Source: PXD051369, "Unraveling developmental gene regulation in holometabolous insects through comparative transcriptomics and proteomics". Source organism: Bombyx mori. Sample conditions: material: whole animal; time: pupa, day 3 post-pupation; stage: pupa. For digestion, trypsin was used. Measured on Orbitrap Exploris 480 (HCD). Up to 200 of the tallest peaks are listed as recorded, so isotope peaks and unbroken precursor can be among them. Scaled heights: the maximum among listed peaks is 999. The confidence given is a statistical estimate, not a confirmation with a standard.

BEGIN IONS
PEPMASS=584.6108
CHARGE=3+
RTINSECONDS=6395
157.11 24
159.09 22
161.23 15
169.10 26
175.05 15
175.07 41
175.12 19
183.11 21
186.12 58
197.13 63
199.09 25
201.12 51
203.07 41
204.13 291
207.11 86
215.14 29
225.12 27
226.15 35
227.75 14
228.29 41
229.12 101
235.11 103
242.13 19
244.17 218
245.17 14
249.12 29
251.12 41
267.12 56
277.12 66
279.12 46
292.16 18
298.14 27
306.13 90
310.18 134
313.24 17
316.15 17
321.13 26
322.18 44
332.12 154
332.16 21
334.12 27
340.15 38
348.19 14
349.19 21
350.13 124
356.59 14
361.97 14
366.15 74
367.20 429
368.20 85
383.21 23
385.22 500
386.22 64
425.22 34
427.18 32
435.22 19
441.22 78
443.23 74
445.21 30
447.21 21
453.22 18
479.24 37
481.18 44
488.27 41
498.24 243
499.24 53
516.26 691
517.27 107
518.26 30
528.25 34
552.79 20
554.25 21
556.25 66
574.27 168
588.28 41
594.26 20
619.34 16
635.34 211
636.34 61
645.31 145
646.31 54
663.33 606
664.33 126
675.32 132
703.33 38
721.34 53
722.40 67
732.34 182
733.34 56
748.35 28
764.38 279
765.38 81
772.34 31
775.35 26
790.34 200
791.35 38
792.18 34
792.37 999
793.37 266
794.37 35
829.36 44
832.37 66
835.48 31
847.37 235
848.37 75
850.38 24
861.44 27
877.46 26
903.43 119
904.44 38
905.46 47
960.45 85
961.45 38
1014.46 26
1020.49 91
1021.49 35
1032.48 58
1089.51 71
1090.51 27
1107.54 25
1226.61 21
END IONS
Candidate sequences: no confident match
Measured neutral mass: 1750.811 Da